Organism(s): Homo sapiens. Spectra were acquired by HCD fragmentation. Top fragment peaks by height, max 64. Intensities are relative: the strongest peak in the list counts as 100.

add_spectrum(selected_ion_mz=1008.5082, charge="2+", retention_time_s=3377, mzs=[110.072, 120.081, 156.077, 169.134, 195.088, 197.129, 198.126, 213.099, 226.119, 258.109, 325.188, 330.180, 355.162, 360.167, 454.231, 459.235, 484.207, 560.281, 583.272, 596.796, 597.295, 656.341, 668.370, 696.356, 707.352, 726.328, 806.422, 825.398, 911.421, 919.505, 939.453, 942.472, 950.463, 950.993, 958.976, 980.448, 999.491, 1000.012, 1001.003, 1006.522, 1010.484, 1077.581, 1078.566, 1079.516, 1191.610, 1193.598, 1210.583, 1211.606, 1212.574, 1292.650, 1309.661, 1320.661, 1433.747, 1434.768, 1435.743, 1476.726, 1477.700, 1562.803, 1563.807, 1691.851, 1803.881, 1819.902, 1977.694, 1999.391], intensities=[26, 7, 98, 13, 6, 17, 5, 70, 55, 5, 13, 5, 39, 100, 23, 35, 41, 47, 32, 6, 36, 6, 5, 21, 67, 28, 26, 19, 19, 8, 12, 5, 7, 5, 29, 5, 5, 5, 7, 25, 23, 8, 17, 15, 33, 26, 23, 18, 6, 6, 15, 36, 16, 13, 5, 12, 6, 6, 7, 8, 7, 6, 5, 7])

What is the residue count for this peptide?
Length: 18 residues.

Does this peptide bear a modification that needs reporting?
Nope.

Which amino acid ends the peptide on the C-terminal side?
Residue: histidine (H).

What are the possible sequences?
VPQEELENASLVFTVFGH (99%)

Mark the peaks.
110.072 [imm H], 120.081 [imm F], 156.077 [y1], 169.134 [a2], 195.088 [y2-H2O], 197.129 [b2], 198.126 [internal PQ-CO], 213.099 [y2], 226.119 [internal PQ], 258.109 [internal QE], 325.188 [b3], 355.162 [internal PQE], 360.167 [y3], 454.231 [b4], 459.235 [y4], 484.207 [internal PQEE], 560.281 [y5], 583.272 [b5], 696.356 [b6], 707.352 [y6], 726.328 [internal PQEELE], 806.422 [y7], 825.398 [b7], 919.505 [y8], 939.453 [b8], 950.463 [y17-NH3++], 958.976 [y17++], 999.491 [prec-H2O++], 1000.012 [prec-NH3++], 1006.522 [y9], 1010.484 [b9], 1077.581 [y10], 1079.516 [b10-H2O], 1191.610 [y11], 1210.583 [b11], 1292.650 [b12-NH3], 1309.661 [b12], 1320.661 [y12], 1433.747 [y13], 1562.803 [y14], 1563.807 [y14 isotope], 1691.851 [y15], 1819.902 [y16]